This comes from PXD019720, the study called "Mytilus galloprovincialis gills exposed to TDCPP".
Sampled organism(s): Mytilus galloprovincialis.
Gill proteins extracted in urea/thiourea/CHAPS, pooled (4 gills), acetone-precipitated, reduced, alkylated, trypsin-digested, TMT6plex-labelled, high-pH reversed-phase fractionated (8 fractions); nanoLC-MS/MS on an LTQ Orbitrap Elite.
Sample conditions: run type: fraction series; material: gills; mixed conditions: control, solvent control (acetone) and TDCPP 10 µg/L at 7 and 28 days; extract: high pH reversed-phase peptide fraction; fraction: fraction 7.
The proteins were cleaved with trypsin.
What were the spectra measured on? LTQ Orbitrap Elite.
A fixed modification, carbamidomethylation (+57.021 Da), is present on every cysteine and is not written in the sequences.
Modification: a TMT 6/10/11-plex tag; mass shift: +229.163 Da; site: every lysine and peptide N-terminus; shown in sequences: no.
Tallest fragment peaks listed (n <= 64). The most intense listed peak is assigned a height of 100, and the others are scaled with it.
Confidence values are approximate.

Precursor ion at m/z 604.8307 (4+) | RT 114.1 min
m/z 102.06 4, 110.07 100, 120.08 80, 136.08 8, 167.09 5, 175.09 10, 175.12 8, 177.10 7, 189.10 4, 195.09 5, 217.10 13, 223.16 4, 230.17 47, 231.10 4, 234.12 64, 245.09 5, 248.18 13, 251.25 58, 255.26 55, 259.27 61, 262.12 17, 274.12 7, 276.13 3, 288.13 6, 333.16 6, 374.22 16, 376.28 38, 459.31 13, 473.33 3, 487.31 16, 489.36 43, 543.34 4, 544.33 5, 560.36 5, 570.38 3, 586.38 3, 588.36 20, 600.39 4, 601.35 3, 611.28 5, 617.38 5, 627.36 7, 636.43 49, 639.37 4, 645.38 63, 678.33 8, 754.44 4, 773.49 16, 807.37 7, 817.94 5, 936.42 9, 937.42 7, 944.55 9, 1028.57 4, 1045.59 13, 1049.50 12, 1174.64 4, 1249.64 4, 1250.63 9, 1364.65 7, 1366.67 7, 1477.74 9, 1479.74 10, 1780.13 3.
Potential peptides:
- GSITGHLDKLEENFNQR: 99%
Monoisotopic mass: 2415.2912 Da | Precursor error: +1.0 ppm | Cleavages seen: 10 of 16
Explained peaks: 175.12 y1, 678.33 y5, 807.37 y6, 936.42 y7, 1049.50 y8, 817.94 y11^2, 374.22 b2, 487.31 b3, 588.36 b4, 645.38 b5, 627.36 b5-H2O, 459.31 a3, 560.36 a4, 617.38 a5, 586.38 LDK internal, 102.06 Imm-E, 110.07 Imm-H, 120.08 Imm-F, 230.17 cleaved tag